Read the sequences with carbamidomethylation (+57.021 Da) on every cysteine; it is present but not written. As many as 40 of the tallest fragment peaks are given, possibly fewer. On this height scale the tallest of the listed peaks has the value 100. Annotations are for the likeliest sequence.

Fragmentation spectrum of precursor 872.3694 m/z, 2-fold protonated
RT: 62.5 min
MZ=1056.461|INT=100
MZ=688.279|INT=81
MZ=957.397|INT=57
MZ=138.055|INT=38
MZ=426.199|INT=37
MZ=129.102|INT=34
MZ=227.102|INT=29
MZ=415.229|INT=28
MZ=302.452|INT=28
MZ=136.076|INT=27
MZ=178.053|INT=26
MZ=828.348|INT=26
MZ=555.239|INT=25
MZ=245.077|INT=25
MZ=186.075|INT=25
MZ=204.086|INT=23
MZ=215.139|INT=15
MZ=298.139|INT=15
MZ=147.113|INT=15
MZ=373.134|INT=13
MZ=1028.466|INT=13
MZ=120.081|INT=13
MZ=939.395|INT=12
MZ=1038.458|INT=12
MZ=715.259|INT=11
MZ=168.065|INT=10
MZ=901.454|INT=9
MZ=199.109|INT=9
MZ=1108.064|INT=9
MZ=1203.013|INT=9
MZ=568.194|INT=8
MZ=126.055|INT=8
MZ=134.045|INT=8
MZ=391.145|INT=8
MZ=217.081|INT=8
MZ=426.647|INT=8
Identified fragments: 134.045: y1 | 391.145: y3 | 688.279: y6 | 568.194: b5 | 715.259: b6 | 828.348: b7 | 957.397: b8 | 1056.461: b9 | 245.077: y2-H2O | 373.134: y3-H2O | 939.395: b8-H2O | 1038.458: b9-H2O | 1028.466: a9 | 199.109: internal PE-CO | 227.102: internal PE | 298.139: internal PEA | 426.199: internal PEAQ | 555.239: internal PEAQE | 120.081: Imm-F
Top candidate: EGDHEFLEVPEAQED, very high, 99%
Modifications: none | Elemental formula: C74H106N18O31 | Calculated mass: 1742.7271 Da | Precursor error: -1.7 ppm | Explained intensity: 61% | Bond coverage: 7 of 14 | Protein: Alpha-1B-glycoprotein (A1BG, P04217) | Residues: 153-167

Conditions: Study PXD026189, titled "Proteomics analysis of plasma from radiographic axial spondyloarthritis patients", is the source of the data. This one is from Homo sapiens. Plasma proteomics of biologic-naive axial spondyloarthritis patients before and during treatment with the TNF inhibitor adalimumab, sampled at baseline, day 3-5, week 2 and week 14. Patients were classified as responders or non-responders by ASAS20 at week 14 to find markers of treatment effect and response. Sample conditions: material: depleted plasma; treatment: adalimumab; clinical group: axial spondyloarthritis, responder. Proteolysis was carried out with trypsin. Instrument used: Q Exactive HF.